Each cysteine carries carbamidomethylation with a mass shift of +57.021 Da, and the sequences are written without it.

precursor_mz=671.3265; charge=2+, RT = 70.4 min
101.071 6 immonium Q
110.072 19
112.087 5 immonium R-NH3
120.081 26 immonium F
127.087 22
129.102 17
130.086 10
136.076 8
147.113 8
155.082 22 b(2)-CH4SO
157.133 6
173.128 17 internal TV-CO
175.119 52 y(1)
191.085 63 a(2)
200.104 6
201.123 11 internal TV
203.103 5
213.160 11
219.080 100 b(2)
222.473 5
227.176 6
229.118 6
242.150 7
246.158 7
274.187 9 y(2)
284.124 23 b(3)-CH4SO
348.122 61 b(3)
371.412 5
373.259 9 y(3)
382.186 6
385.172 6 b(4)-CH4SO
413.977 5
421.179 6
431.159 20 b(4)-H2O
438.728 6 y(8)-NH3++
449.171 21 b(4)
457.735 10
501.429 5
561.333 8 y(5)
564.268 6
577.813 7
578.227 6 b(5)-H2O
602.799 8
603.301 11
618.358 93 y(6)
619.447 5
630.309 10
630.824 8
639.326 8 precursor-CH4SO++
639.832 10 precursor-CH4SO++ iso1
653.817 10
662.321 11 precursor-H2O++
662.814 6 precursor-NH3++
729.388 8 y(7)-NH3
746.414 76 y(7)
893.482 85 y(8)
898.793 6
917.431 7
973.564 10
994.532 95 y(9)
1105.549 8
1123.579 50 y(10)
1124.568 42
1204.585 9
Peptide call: M(+15.99)AETFQGSTVVR
How sure: near certain, 99%
Modified residues: oxidation on M1
Elemental formula: C56H92N16O20S
Protein's organism: Homo sapiens
Residues whose order the peaks leave open: M1-A2, S8-T9

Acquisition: The sample is from Homo sapiens. Recorded for this sample: method: Q Exactive, LC-MS/MS. Acquired with HCD fragmentation.